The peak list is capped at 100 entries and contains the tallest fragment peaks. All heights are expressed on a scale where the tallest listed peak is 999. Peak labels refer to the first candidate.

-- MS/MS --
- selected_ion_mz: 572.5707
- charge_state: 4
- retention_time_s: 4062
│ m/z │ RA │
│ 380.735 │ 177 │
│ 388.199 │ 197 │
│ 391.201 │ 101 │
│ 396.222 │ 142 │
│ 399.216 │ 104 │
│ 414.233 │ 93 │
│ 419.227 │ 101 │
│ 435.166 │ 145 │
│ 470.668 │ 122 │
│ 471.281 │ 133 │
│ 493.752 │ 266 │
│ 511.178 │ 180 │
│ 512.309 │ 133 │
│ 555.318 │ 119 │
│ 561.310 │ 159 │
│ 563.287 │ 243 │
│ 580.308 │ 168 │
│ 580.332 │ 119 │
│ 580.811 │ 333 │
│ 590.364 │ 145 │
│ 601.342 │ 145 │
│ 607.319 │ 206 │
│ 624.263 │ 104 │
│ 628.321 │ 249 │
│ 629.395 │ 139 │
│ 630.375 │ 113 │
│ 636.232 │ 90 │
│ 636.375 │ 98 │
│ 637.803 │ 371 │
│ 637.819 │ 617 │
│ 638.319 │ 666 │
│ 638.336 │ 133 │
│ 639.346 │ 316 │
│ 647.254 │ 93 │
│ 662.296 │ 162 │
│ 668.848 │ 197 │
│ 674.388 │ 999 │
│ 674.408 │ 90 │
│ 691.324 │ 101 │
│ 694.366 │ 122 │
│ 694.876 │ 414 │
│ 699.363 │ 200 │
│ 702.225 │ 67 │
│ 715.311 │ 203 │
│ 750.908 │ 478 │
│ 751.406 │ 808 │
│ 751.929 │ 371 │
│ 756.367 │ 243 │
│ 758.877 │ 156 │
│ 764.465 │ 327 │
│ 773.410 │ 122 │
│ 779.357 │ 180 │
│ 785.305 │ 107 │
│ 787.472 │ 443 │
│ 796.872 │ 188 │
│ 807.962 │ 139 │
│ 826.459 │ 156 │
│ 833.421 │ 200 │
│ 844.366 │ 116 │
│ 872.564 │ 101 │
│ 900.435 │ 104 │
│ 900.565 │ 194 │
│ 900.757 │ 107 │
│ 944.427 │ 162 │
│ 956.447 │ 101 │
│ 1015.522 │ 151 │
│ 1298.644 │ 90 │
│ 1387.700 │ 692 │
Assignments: {"636.375": "y6", "764.465": "y7 +K", "580.308": "y10++ +EEH", "637.819": "y11++ +D", "1387.700": "y12 +I", "694.366": "y12++", "750.908": "y13++ +I", "391.201": "b3 +FKD", "561.310": "b5 +LG", "674.388": "b6 +L", "787.472": "b7 +L", "900.565": "b8 +I", "826.459": "b14++", "872.564": "a8", "414.233": "int KDLG", "511.178": "int DEEH", "638.319": "y11++ iso1", "751.406": "y13++ iso1"}
Proposed peptide: FKDLGLLIIDEEHKFGVSVK
Conf.: probable
Lower-ranked matches: none in contention
Mods: none
Molecular formula: C107H171N25O30
Monoisotopic mass: 2286.2624 Da
Share of listed intensity explained: 43%
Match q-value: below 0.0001
Organism: Chryseobacterium nematophagum
Neutral mass: 2286.254 Da
Residues the ladder does not order: F1-D3, L4-G5, E11-H13, F15-K20

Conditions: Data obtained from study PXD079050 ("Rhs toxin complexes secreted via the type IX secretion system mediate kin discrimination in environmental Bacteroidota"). Sample from Chryseobacterium nematophagum. Sample details: material: culture supernatant (secreted proteins); time: overnight culture; extract: TCA precipitation. The proteins were cleaved with trypsin. Spectra from timsTOF HT.